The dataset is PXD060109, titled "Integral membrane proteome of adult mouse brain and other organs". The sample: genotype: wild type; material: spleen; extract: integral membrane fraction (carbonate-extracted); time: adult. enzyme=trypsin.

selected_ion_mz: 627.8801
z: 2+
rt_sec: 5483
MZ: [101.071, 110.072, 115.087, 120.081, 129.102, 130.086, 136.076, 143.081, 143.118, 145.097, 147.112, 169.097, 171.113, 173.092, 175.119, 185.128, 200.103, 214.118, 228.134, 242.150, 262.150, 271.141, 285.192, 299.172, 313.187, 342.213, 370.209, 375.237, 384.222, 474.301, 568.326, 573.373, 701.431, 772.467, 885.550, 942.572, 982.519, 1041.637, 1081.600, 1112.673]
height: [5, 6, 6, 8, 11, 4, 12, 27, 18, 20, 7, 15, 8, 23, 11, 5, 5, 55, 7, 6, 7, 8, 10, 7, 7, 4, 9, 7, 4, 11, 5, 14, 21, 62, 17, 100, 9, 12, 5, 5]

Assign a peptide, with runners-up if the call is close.
#1 AAAVGIAQVVISR 0.99

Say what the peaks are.
| m/z | ion |
|---|---|
| 175.12 | y1 |
| 262.15 | y2 |
| 375.24 | y3 |
| 474.30 | y4 |
| 573.37 | y5 |
| 701.43 | y6 |
| 772.47 | y7 |
| 885.55 | y8 |
| 942.57 | y9 |
| 1041.64 | y10 |
| 1112.67 | y11 |
| 143.08 | b2 |
| 214.12 | b3 |
| 313.19 | b4 |
| 370.21 | b5 |
| 342.21 | y6-H2O++ |
| 115.09 | a2 |
| 285.19 | a4 |
| 143.12 | int AV-CO |
| 171.11 | int AV |
| 185.13 | int IA |
| 200.10 | int AQ |
| 228.13 | int QV |
| 242.15 | int AAV |
| 299.17 | int AQV |
| 101.07 | immonium Q |

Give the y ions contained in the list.
y1, y2, y3, y4, y5, y6, y7, y8, y9, y10 and y11.

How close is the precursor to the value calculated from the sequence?
A theoretical m/z of 627.8801 puts the error at +0.1 ppm.

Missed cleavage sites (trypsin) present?
Zero.